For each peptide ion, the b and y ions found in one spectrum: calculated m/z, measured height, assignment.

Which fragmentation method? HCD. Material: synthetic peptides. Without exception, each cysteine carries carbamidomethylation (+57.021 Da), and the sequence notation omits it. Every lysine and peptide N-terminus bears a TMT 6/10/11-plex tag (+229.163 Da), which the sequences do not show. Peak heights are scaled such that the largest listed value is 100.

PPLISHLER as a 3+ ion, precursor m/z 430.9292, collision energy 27
537.360 → 100 (b3); 641.337 → 63 (y5)
321.172 → 45 (y5(2+)); 417.246 → 42 (y3)
277.656 → 38 (y4(2+)); 554.305 → 31 (y4)
175.119 → 22 (y1); 650.444 → 22 (b4)
737.476 → 17 (b5); 327.223 → 16 (b1)
754.421 → 12 (y6); 377.714 → 11 (y6(2+))
304.162 → 10 (y2); 437.771 → 10 (b6(2+))
494.313 → 3 (b7(2+)); 558.834 → 3 (b8(2+))
964.557 → 3 (y8); 424.276 → 2 (b2)
482.782 → 1 (y8(2+)); 867.505 → 1 (y7)

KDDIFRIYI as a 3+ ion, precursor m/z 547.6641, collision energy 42
409.245 → 100 (b3(2+)); 351.731 → 38 (b2(2+))
465.787 → 38 (b4(2+)); 539.321 → 28 (b5(2+))
824.503 → 24 (y6); 711.419 → 22 (y5)
295.165 → 13 (y2); 939.530 → 12 (y7)
294.218 → 7 (b1(2+)); 132.102 → 6 (y1)
564.350 → 5 (y4); 1054.557 → 4 (y8)
1077.635 → 4 (b5)

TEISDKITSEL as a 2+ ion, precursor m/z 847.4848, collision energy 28
781.938 → 100 (b10(2+)); 775.404 → 61 (b5)
623.376 → 45 (b7(2+)); 919.566 → 40 (y6)
673.900 → 39 (b8(2+)); 460.260 → 33 (b2)
717.416 → 26 (b9(2+)); 566.834 → 21 (b6(2+))
573.345 → 17 (b3); 331.218 → 16 (b1)
1121.625 → 11 (y8); 660.377 → 6 (b4)
1234.709 → 6 (y9); 1034.593 → 3 (y7)
449.224 → 2 (y4); 1132.661 → 2 (b6)

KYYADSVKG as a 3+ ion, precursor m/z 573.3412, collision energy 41
550.313 → 100 (b5(2+)); 619.398 → 62 (y4)
433.297 → 46 (y2); 593.829 → 36 (b6(2+))
1099.619 → 28 (b5); 805.462 → 26 (y6)
457.281 → 23 (b3(2+)); 734.425 → 23 (y5)
375.749 → 20 (b2(2+)); 1131.588 → 20 (y8)
294.218 → 19 (b1(2+)); 587.428 → 16 (b1)
532.366 → 15 (y3); 968.525 → 15 (y7)
1186.651 → 13 (b6); 492.800 → 11 (b4(2+))
643.363 → 9 (b7(2+)); 750.491 → 9 (b2)
913.555 → 6 (b3); 984.592 → 4 (b4)
1285.719 → 4 (b7)

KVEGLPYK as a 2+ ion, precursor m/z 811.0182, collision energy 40
636.392 → 100 (y3); 587.428 → 61 (b1)
872.561 → 53 (b4); 376.276 → 52 (y1)
985.645 → 47 (b5); 815.539 → 33 (b3)
806.497 → 18 (y5); 686.497 → 16 (b2)
1034.608 → 15 (y7); 935.540 → 13 (y6)
493.326 → 8 (b5(2+)); 539.339 → 7 (y2)
749.476 → 7 (y4); 436.784 → 5 (b4(2+))
1245.761 → 5 (b7); 1082.697 → 3 (b6)

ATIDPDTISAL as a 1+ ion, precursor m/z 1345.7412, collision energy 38
630.366 → 100 (b4); 402.255 → 43 (b2)
301.207 → 26 (b1); 842.446 → 17 (b6)
515.339 → 14 (b3); 943.493 → 5 (b7)
1056.578 → 1 (b8); 1143.609 → 1 (b9)

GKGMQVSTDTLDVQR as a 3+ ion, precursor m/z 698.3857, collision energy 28
846.456 → 100 (b12(2+)); 402.246 → 88 (y3)
681.876 → 87 (b9(2+)); 480.789 → 51 (b5(2+))
530.323 → 46 (b6(2+)); 731.405 → 38 (y6)
732.400 → 30 (b10(2+)); 175.119 → 27 (y1)
573.839 → 22 (b7(2+)); 416.759 → 16 (b4(2+))
1034.511 → 15 (y9); 624.363 → 11 (b8(2+))
960.019 → 11 (b14(2+)); 895.990 → 10 (b13(2+))
788.942 → 8 (b11(2+)); 947.479 → 7 (y8)
1133.580 → 6 (y10); 322.728 → 5 (b2(2+))
517.273 → 5 (y4); 303.178 → 4 (y2)
630.357 → 4 (y5); 351.239 → 3 (b3(2+))
1059.639 → 2 (b6); 1261.638 → 2 (y11)
287.192 → 1 (b1); 903.983 → 1 (y14(2+))

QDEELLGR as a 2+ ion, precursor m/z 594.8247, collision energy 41
731.341 → 100 (b4); 175.119 → 60 (y1)
716.394 → 49 (y6); 473.256 → 48 (b2)
844.425 → 41 (b5); 602.298 → 35 (b3)
458.309 → 33 (y4); 587.351 → 22 (y5)
358.229 → 21 (b1); 232.140 → 17 (y2)
831.421 → 16 (y7); 345.224 → 11 (y3)
957.509 → 7 (b6)